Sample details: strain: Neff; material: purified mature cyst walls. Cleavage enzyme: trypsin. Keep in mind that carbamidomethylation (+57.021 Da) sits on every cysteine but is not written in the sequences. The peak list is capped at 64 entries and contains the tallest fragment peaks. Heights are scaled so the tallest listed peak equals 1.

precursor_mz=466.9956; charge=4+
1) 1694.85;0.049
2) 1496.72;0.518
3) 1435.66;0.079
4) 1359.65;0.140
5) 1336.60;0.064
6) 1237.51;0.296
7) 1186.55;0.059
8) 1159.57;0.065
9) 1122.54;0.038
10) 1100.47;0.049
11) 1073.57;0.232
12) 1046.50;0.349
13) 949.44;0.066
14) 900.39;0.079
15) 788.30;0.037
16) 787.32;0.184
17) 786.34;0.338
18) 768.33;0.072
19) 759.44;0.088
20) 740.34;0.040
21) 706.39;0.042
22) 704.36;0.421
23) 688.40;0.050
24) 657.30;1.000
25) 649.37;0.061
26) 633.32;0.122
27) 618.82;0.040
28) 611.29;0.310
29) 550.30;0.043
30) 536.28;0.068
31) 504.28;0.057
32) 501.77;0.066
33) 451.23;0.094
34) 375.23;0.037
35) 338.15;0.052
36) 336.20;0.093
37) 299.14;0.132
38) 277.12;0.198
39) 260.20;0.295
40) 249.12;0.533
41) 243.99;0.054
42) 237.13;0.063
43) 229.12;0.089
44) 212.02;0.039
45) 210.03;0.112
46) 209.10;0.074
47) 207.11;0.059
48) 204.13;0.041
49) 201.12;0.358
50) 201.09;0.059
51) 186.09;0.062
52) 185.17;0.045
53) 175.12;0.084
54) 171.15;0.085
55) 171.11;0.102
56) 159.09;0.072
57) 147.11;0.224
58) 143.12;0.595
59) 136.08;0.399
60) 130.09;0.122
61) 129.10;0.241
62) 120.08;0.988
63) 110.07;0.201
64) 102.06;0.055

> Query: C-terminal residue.
K, that is, lysine.

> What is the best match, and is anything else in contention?
GLVVHAELPGCNKDDIK (very strong, 99%)

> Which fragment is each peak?
* 143.12 = a2
* 1496.72 = y13
* 1046.50 = y9
* 260.20 = y2
* 129.10 = y1-H2O
* 147.11 = y1
* 110.07 = immonium H
* 1359.65 = y12
* 130.09 = y1-NH3
* 171.11 = b2
* 451.23 = internal-HAEL
* 336.20 = internal-VVH
* 949.44 = y8
* 1159.57 = y10
* 102.06 = immonium E
* 338.15 = internal-HAE
* 1694.85 = y15
* 706.39 = b7

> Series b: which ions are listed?
b2 and b7.

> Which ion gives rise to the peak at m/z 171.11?
Assignment for m/z 171.11: b2, i.e. the first 2 residues (GL), charge 1+.

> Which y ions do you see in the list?
y1, y2, y8, y9, y10, y12, y13 and y15.

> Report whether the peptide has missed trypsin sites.
Missed sites: 1, after K13.